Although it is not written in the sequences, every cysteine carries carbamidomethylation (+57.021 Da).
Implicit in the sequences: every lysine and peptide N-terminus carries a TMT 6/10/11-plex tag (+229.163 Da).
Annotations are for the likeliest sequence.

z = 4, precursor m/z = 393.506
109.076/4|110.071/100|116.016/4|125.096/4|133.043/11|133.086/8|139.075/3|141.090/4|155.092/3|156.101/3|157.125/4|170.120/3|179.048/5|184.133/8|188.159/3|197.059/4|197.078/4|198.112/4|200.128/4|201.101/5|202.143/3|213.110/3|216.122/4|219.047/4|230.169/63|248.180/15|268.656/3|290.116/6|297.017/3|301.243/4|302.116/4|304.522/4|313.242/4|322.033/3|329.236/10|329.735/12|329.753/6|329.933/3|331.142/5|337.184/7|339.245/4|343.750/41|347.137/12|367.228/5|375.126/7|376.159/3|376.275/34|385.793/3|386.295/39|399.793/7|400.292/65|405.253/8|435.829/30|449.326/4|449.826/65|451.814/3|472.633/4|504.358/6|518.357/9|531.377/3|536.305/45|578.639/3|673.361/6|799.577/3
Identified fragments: 376.28 -> y1 +K | 536.31 -> y2 +C | 268.66 -> y2^2 | 673.36 -> y3 +H | 337.18 -> y3^2 | 329.24 -> b1 +V | 343.75 -> b2^2 +K | 799.58 -> b3 +L | 400.29 -> b3^2 | 449.83 -> b4^2 +V | 518.36 -> b5^2 +H | 301.24 -> a1 | 110.07 -> imm. H | 133.04 -> imm. C(cam) | 230.17 -> whole tag
Candidates, best first:
1) VKLVHCK - very high, 99%
Molecular formula: C63[13C]12H130N15[15N]3O15S
Matched intensity: 61%
Bonds covered: 6 of 6
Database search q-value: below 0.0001
Observed mass: 1569.995 Da
Order taken from the database: none

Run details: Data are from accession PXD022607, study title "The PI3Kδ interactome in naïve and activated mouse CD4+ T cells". This sample is of Mus musculus origin. Conditions of this sample: material: CD4+ T cell blasts; extract: streptavidin affinity purification; mixed: p110δ-AviTag vs control pull-down, unstimulated vs TCR-stimulated. Protease used: trypsin. The instrument in this experiment was Q Exactive Plus; ions were fragmented by HCD.